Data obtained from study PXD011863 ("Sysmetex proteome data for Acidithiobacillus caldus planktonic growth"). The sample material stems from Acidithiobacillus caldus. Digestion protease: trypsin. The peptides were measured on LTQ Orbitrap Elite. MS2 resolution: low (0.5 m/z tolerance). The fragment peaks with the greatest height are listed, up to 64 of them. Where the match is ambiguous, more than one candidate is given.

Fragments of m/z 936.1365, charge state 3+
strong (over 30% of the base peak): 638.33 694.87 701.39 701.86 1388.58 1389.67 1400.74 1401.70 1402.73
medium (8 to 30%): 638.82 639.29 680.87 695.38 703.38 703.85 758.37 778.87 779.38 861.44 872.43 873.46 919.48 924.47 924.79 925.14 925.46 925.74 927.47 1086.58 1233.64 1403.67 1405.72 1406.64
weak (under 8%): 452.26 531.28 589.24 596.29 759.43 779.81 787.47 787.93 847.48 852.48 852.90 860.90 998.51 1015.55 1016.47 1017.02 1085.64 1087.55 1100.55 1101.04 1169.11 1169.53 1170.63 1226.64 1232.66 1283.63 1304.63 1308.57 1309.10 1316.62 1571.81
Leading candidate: QLLDHAAEHGYGIPAFNVN(+0.98)NLEQVR (very low) / QLLDHAAEHGYGIPAFNVNN(+0.98)LEQVR (very low) / QLLDHAAEHGYGIPAFN(+0.98)VNNLEQVR (very low) / QLLDHAAEHGYGIPAFNVNNLEQ(+0.98)VR (very low)
The doubt is over which residue is modified.
Taxon: Acidithiobacillus caldus
Neutral mass: 2805.388 Da
Peak labels (top candidate):
m/z 452.26: b4-H2O
m/z 531.28: y4
m/z 589.24: b5-H2O
m/z 701.39: y12(2+)
m/z 703.38: b13(2+)
m/z 758.37: y6
m/z 759.43: y6 isotope
m/z 778.87: b15-NH3(2+) or b15-H2O(2+)
m/z 787.47: b15(2+)
m/z 860.90: b16(2+)
m/z 873.46: y7
m/z 998.51: b9-NH3
m/z 1015.55: b9
m/z 1086.58: y9
m/z 1087.55: y9 isotope
m/z 1100.55: y20(2+)
m/z 1169.11: y21(2+)
m/z 1226.64: y22(2+)
m/z 1233.64: y10
m/z 1304.63: y11
m/z 1316.62: b24(2+)
m/z 1401.70: y12
m/z 1402.73: y12 isotope
m/z 1405.72: b13
m/z 1406.64: b13 isotope
m/z 1571.81: y14